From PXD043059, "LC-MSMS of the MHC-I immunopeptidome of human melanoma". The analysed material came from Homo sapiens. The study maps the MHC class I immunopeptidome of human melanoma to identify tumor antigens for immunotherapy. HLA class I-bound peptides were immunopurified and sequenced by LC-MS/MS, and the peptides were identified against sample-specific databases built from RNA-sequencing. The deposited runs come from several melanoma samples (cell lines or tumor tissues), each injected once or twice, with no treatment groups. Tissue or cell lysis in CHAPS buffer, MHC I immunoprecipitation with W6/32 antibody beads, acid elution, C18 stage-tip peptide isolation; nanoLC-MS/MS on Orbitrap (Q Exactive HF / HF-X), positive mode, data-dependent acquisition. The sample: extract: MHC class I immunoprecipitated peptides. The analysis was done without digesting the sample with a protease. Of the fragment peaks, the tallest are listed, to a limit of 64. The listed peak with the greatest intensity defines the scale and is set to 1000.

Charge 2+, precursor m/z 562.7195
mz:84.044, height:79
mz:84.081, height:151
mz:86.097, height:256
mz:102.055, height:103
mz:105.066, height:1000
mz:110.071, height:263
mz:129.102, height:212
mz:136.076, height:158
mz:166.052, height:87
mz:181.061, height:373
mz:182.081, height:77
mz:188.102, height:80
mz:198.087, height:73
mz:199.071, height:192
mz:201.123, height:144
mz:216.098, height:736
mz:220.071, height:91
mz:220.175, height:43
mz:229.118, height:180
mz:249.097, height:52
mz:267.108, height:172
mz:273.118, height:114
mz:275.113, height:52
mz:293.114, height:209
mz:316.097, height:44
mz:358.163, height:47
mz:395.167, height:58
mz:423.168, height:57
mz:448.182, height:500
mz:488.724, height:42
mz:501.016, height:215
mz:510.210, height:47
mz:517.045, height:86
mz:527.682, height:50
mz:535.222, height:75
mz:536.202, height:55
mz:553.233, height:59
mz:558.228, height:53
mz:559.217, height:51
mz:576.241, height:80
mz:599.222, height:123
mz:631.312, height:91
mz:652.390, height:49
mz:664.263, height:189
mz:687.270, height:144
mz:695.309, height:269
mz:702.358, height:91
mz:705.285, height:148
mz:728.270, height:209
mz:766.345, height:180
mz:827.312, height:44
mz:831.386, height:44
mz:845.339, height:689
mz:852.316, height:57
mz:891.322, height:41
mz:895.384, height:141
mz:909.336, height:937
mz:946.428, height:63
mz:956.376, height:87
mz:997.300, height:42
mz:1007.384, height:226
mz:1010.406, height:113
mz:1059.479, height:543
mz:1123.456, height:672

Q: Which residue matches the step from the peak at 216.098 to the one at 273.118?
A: The peaks are 57.020 apart, matching glycine (G) with residue mass 57.021.

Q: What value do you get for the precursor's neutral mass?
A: M = (m/z − 1.00728) × 2 = 1123.424 Da.

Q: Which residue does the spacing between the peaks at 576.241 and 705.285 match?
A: The gap comes to 129.044. The residue that fits is glutamate (E), residue mass 129.043.

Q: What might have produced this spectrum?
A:
* SQGM[Oxidation]EQHEY [99%]

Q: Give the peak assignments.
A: y7 909.336 | b2 216.098 | y7-CH4SO 845.339 | y3 448.182 | immonium H 110.071 | y2-H2O 293.114 | b2-NH3 199.071 | immonium Y 136.076 | y5 705.285 | y5-H2O 687.270 | b3 273.118 | immonium E 102.055 | a2 188.102 | y4 576.241 | immonium E-H2O 84.044 | y1 182.081 | b2-H2O 198.087 | internal-EQH 395.167 | y6 852.316 | y4-H2O 558.228 | y4-NH3 559.217 | y7-H2O 891.322